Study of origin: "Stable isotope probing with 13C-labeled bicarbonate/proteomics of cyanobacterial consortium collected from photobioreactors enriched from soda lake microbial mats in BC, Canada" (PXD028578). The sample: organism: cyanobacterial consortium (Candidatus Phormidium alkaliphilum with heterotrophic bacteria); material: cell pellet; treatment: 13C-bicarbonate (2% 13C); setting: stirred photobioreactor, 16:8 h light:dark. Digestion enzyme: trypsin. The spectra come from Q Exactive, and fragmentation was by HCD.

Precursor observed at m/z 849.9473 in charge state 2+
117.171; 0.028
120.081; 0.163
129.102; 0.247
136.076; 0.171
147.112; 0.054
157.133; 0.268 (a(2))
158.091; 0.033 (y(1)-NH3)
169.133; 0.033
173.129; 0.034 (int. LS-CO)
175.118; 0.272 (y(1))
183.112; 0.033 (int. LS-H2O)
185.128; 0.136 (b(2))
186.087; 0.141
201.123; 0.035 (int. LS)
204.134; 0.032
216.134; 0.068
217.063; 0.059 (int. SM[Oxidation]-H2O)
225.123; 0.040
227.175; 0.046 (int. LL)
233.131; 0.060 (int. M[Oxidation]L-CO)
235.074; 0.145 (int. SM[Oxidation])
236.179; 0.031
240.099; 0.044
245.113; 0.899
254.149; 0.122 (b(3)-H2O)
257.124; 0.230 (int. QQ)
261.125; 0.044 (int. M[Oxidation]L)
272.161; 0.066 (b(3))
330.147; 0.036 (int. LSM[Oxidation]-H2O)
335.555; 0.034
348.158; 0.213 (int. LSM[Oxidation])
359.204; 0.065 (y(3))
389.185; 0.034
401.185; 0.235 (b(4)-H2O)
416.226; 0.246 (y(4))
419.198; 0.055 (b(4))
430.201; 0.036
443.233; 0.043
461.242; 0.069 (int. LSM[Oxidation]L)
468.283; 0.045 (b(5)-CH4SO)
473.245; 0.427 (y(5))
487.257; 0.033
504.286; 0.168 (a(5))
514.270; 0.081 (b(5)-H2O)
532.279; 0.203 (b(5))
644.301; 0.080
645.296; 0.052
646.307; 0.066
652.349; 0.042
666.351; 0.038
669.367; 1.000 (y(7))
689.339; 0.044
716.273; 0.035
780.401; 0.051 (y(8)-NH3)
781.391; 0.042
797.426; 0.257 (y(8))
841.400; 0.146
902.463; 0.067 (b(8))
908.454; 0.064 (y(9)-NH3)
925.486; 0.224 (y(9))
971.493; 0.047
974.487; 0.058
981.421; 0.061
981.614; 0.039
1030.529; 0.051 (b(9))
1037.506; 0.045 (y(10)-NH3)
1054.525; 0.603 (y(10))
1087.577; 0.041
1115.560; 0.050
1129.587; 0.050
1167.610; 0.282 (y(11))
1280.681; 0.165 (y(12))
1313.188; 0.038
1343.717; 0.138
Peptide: ALSM[Oxidation]LLEQQPVGGPSR
Certainty: secure
Formula: C72H123N21O24S
Theoretical neutral mass: 1697.8771 Da
Precursor mass error: +1.8 ppm
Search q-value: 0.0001
Precursor neutral mass: 1697.880 Da
Residues the ladder does not order: A1-L2, P10-V11, P14-S15